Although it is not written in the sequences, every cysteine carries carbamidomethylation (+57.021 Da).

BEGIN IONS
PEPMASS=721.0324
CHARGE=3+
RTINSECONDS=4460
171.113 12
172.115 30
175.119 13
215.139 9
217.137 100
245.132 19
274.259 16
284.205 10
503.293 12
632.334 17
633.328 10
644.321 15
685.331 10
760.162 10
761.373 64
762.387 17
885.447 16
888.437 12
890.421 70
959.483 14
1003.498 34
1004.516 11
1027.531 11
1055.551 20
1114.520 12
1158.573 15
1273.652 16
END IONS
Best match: MLYMVHLAAQLEEETQVR
Match confidence: 99%
Modifications: none
Theoretical neutral mass: 2160.0707 Da
Precursor error: +2.1 ppm
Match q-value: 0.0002
Measured neutral mass: 2160.075 Da
Stretches of unproven order: M1-L2, Y3-V5, H6-L7, A9-Q10, T15-V17
Ion assignments: {"y1": 175.119, "a2": 217.137, "b2": 245.132, "y4": 503.293, "y5": 632.334, "y6": 761.373, "y13^2": 762.387, "b7": 888.437, "y7": 890.421, "b8": 959.483, "y8": 1003.498, "y9-17": 1114.520, "b10": 1158.573, "y11": 1273.652}

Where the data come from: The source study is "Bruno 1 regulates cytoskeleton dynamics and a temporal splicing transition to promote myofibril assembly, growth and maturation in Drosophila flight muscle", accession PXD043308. Sampled organism(s): Drosophila melanogaster. Sample conditions: material: flight muscle. Cleaved with trypsin. The mass spectrometer used was Q Exactive HF, with HCD as the fragmentation method.